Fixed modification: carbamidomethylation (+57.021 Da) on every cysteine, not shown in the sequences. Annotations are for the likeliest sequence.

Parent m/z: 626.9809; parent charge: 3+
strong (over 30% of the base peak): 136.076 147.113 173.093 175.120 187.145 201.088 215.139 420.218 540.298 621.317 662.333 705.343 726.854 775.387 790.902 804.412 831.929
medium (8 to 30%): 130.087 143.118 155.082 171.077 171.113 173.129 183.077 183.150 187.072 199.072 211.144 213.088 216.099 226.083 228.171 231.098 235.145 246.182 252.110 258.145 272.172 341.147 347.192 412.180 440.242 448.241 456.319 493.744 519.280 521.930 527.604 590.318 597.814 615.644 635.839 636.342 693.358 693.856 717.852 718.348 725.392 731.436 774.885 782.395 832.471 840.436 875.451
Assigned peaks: y1 +K = 147.113; y3 +AE = 347.192; y4 +T = 448.241; y5 +A = 519.280; y6 +A = 590.318; y7 +D = 705.343; y8 +V = 804.412; b2 +TL = 215.139; b8 = 875.451; y1-NH3 = 130.087; y2-H2O = 258.145; b9-H2O^2 = 493.744; a2 = 187.145
Potential peptides:
1. TLK(carb)GETTTEAVDAATAEK	0.90
Modified residues: carbamylation on K3
Formula: C77H131N21O33
Backbone bonds with an ion: 9 of 17
Order not fixed by the main ion series: T1-L2, K3-T8, E9-A10, A16-E17

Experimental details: Protease: trypsin. Acquisition: HCD on Q Exactive HF.